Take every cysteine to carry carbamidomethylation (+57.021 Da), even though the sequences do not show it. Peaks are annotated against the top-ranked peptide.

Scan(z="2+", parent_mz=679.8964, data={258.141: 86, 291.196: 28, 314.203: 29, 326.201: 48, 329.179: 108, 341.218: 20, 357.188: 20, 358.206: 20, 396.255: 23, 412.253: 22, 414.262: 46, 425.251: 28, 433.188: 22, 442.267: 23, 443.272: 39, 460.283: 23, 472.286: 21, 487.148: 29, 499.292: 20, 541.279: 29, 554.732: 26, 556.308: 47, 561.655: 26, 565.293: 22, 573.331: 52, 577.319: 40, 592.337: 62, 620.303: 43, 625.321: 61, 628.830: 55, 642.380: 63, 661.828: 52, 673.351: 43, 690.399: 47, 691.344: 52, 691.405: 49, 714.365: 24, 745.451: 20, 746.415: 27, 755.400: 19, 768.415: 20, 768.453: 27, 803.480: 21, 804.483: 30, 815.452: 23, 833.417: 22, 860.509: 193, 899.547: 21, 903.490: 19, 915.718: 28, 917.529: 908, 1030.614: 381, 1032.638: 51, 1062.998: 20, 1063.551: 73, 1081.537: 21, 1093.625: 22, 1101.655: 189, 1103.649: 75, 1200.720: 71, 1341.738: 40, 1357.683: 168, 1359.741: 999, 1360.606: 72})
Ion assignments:
* 258.14 = b3
* 329.18 = b4
* 341.22 = internal-GVAI
* 442.27 = b5
* 499.29 = b6
* 556.31 = b7
* 573.33 = y4-H2O
* 690.40 = y5
* 768.45 = b9
* 803.48 = y6
* 860.51 = y7
* 917.53 = y8
* 1030.61 = y9
* 1093.63 = b11-H2O
* 1101.66 = y10
* 1200.72 = y11
Top hit: TGVAIGGIVK(+86.04)ETK
Confidence: favoured, 65%
Next best: TGVAIGGIVKETK(+86.04) [outside chance, 20%]
Protein's organism: Mus musculus

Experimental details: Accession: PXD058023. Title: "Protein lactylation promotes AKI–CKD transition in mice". Organism of origin: Mus musculus. Experimental condition: material: kidney. The protease used was trypsin. Data were collected on timsTOF Pro. Processing: isotope clusters collapsed and converted to charge 1; other peaks left as measured.